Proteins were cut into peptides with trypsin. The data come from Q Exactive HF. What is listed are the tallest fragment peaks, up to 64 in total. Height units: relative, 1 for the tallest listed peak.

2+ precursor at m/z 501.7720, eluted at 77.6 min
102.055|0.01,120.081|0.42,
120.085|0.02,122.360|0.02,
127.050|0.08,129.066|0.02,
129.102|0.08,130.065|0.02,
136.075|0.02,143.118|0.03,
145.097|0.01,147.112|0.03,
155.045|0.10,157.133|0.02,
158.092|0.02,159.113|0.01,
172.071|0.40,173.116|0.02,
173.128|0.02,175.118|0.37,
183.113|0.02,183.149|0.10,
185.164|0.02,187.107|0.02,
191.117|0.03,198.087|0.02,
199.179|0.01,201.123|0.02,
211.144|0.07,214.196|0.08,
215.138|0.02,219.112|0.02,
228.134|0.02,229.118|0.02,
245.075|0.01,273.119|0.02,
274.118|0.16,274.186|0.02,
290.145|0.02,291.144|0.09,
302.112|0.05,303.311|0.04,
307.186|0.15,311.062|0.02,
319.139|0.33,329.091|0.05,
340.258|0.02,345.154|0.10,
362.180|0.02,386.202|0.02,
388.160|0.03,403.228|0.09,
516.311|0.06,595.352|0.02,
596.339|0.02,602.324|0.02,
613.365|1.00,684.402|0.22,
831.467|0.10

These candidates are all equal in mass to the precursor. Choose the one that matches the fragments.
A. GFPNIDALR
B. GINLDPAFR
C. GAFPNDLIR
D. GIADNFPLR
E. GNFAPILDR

The answer is E.

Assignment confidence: almost certain
Fragment ions: 120.081 [imm(F)]; 155.045 [b2-NH3]; 158.092 [y1-NH3]; 172.071 [b2]; 175.118 [y1]; 183.149 [internal PI-CO]; 191.117 [internal FA-CO]; 201.123 [internal LD-CO]; 211.144 [internal PI]; 219.112 [internal FA]; 229.118 [internal LD]; 273.119 [y2-NH3]; 290.145 [y2]; 291.144 [a3]; 302.112 [b3-NH3]; 307.186 [y5++]; 319.139 [b3]; 386.202 [y3-NH3]; 403.228 [y3]; 516.311 [y4]; 595.352 [y5-H2O]; 596.339 [y5-NH3]; 613.365 [y5]; 684.402 [y6]; 831.467 [y7]